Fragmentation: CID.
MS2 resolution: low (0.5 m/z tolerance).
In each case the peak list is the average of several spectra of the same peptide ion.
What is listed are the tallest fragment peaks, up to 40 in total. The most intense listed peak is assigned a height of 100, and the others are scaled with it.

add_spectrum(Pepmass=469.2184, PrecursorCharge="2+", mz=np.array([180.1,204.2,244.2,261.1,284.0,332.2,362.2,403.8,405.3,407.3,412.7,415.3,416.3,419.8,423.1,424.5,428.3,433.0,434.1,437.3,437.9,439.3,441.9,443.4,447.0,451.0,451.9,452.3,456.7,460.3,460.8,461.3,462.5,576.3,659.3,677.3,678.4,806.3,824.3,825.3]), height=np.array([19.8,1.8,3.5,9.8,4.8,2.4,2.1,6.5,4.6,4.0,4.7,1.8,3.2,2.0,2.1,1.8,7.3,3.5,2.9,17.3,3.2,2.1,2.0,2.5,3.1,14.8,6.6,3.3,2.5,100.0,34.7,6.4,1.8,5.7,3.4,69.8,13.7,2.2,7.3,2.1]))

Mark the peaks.
204.2 -> y2 | 261.1 -> b2 | 332.2 -> y3 | 362.2 -> b3 | 412.7 -> y7²⁺ | 460.3 -> p-H2O²⁺ | 576.3 -> y5 | 659.3 -> y6-H2O | 677.3 -> y6 | 678.4 -> y6 13C | 806.3 -> y7-H2O | 824.3 -> y7 | 825.3 -> y7 13C

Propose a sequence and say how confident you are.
{"IM[Oxidation]TDEQGK": "almost certain, 99%"}

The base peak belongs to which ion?
The identity of the m/z 460.3 peak is p-H2O²⁺: the whole peptide after loss of water.

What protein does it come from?
Polyadenylate-binding protein, cytoplasmic and nuclear (pab1, P31209), residues 395 to 402.

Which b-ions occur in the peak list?
b2 and b3.

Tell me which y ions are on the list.
y2, y3, y5, y6 and y7.